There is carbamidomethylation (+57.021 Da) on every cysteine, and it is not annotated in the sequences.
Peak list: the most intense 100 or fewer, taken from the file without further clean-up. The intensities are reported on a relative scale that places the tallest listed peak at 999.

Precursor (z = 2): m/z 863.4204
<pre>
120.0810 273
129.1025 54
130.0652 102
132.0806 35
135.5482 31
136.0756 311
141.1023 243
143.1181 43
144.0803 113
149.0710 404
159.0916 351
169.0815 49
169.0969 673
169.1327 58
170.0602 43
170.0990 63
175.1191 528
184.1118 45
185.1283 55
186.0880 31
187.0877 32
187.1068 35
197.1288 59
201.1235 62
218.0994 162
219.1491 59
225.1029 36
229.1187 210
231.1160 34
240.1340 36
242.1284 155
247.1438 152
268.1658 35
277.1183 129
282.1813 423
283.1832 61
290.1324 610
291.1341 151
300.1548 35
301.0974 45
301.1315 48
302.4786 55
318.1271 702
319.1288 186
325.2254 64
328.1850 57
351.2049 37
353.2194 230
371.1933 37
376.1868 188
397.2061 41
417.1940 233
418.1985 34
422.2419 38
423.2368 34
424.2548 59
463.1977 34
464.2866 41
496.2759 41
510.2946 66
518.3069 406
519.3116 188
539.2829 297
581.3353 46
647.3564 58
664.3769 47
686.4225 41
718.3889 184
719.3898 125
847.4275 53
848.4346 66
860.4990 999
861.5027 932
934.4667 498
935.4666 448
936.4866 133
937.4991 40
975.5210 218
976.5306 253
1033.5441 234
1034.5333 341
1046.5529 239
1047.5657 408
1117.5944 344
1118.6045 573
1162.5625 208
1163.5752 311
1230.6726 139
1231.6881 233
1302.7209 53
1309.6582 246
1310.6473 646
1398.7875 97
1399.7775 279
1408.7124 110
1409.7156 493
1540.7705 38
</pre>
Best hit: WMVFEVSEAEPFVR [0.99]
Elemental formula: C81H116N18O22S
Theoretical neutral mass: 1724.8232 Da
Mass error: +1.7 ppm
Share of listed intensity explained: 33%
Bonds covered: 10 of 13
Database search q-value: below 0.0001
Observed mass: 1724.826 Da
Order taken from the database: W1-M2, P11-V13
Fragment ions:
- imm. F, 120.0810
- imm. W, 159.0916
- y1+, 175.1191
- a2+, 290.1324
- a2+ 13C, 291.1341
- b2+, 318.1271
- b2+ 13C, 319.1288
- internal VFE, 376.1868
- b3+, 417.1940
- b3+ 13C, 418.1985
- y4+, 518.3069
- y4+ 13C, 519.3116
- y5+, 647.3564
- y6+, 718.3889
- y6+ 13C, 719.3898
- y7+, 847.4275
- y8+, 934.4667
- y8+ 13C, 935.4666
- y9+, 1033.5441
- y10+, 1162.5625
- y11+, 1309.6582
- y12+, 1408.7124
Probably mixed in: LDVPALAADPVSAAFIR, charge 2, m/z 863.48; its peaks: b2+ 229.1187, b3+ 328.1850, b5+ 496.2759, y6+ 664.3769, y8+ 860.4990, y9+ 975.5210, y11+ 1117.5944

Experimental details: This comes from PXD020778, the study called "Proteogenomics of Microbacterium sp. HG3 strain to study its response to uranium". The sample was sourced from Microbacterium sp. The sample: strain: HG3. The proteins underwent trypsin digestion. These spectra were measured on Q Exactive HF.